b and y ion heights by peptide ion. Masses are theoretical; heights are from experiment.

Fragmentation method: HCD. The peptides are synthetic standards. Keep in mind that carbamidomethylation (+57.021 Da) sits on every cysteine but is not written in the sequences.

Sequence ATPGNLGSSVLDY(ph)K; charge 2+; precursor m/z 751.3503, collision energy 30
147.113 8 y1
173.092 3 b2
390.142 24 y2
505.169 12 y3
618.253 13 y4
665.308 100 y12 2+
804.354 6 y6
891.386 9 y7
948.407 41 y8
1061.491 14 y9
1175.534 3 y10
1232.556 9 y11
1329.609 13 y12

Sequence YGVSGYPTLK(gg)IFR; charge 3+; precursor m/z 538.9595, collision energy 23
175.119 7 y1
221.092 47 b2
320.160 23 b3
322.187 16 y2
339.208 10 y4 2+
395.750 11 y5 2+
407.193 10 b4
435.271 20 y3
446.274 2 y6 2+
464.214 12 b5
494.801 93 y7 2+
576.332 11 y8 2+
590.803 4 b10 2+
604.843 20 y9 2+
627.277 16 b6
647.346 1 b11 2+
648.359 100 y10 2+
677.409 24 y4
697.893 41 y11 2+
724.330 2 b7
726.404 50 y12 2+
790.493 10 y5
825.378 5 b8
891.541 6 y6
938.462 2 b9
988.594 24 y7

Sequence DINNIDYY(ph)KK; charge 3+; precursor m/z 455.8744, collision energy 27
147.113 3 y1
229.118 15 b2
275.208 2 y2
341.154 7 y4 2+
343.161 3 b3
398.667 5 y5 2+
455.210 7 y6 2+
457.204 5 b4
512.231 21 y7 2+
518.237 9 y3
569.252 100 y8 2+
625.794 2 y9 2+
681.301 16 y4
796.328 46 y5
909.412 19 y6

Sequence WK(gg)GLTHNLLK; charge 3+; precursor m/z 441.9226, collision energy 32
147.113 100 y1
187.144 72 y3 2+
244.166 8 y4 2+
260.197 32 y2
300.169 8 b4 2+
312.695 19 y5 2+
363.219 23 y6 2+
373.281 13 y3
419.222 16 b6 2+
429.224 6 b2
476.243 70 b7 2+
487.324 40 y4
532.785 18 b8 2+
569.341 8 y9 2+
624.383 33 y5
725.430 39 y6
837.437 11 b6
838.515 11 y7
895.536 28 y8

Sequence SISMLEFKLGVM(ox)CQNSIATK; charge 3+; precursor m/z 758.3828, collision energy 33
147.113 34 y1
201.123 100 b2
248.160 39 y2
260.160 3 y5 2+
288.155 56 b3
319.198 59 y3
419.196 5 b4
432.282 13 y4
519.314 17 y5
633.357 18 y6
669.331 6 y12 2+
733.379 25 y13 2+
761.415 17 y7
806.913 32 y14 2+
871.434 27 y15 2+
921.446 31 y8
927.976 27 y16 2+
993.496 13 y17 2+
1037.012 40 y18 2+
1068.481 24 y9
1167.550 12 y10
1224.571 47 y11
1337.655 20 y12

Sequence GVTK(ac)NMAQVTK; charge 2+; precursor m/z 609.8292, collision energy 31
147.113 40 y1
157.097 24 b2
248.160 36 y2
258.145 8 b3
347.229 19 y3
475.287 13 y4
481.260 8 y8 2+
531.784 19 y9 2+
546.325 35 y5
677.365 30 y6
791.408 100 y7
961.514 32 y8
1062.561 39 y9
1072.546 4 b10

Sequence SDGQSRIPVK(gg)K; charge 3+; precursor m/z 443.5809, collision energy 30
147.113 14 y1
203.066 20 b2
260.088 1 b3
293.190 5 y4 2+
316.143 3 b6 2+
389.251 18 y2
427.782 2 y6 2+
471.298 17 y7 2+
488.319 5 y3
535.327 18 y8 2+
563.838 100 y9 2+
585.372 22 y4
621.352 37 y10 2+
631.279 8 b6
698.456 2 y5
744.363 2 b7

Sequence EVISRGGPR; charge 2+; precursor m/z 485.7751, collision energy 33
175.119 48 y1
229.118 68 b2
271.662 5 y5 2+
272.172 11 y2
315.178 12 y6 2+
329.193 7 y3
342.202 4 b3
371.720 21 y7 2+
386.215 68 y4
421.254 100 y8 2+
585.336 12 b5
629.348 11 y6
699.378 16 b7
742.432 11 y7
796.431 25 b8